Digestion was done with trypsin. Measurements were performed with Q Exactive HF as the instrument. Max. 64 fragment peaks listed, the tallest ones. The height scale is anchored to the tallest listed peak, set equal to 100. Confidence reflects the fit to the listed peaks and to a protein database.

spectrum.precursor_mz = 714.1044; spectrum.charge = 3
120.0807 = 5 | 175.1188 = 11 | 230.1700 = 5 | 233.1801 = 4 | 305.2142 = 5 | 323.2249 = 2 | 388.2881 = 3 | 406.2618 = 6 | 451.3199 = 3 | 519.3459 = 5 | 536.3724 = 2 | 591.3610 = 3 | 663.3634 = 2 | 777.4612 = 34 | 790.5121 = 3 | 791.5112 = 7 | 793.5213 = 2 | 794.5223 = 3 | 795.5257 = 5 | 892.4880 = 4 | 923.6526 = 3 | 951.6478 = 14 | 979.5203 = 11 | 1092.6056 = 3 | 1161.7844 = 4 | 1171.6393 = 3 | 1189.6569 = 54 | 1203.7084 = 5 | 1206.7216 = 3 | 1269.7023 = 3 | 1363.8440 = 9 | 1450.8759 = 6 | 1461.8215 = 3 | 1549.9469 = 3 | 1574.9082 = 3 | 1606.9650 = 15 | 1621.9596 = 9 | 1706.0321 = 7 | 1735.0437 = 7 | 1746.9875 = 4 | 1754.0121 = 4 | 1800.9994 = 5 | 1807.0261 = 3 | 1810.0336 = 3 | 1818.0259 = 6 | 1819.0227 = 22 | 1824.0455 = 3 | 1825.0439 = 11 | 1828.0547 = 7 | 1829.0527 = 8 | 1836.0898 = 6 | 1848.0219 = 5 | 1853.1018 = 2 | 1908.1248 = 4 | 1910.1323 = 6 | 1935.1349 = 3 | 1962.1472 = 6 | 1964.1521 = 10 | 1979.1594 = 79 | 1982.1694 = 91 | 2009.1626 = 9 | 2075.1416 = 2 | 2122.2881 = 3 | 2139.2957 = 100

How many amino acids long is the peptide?
14 amino acid residues.

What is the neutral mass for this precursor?
Neutral mass: 2139.291 Da; formula: (m/z − 1.00728) × 3.

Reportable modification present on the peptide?
Yes, list a TMTpro tag on the N-terminus and a TMTpro tag on K3.

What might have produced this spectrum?
(+304.21)-TLK(+304.21)PISDSVGVFLR, probability 99%

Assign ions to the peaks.
1189.6569: y11, 777.4612: y7, 1606.9650: b10, 951.6478: b3, 175.1188: y1, 979.5203: y9, 1621.9596: y12, 1363.8440: b7, 1735.0437: y13, 1706.0321: b11, 406.2618: b1, 1836.0898: b12-NH3, 1450.8759: b8, 305.2142: tag ion, 120.0807: imm F, 519.3459: b2, 1161.7844: b5, 892.4880: y8, 591.3610: y5, 1549.9469: b9, 923.6526: a3, 1171.6393: y11-H2O, 1092.6056: y10, 1853.1018: b12

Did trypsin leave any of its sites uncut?
No missed cleavages.

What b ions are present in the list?
b1, b2, b3, b5, b7, b8, b9, b10, b11 and b12.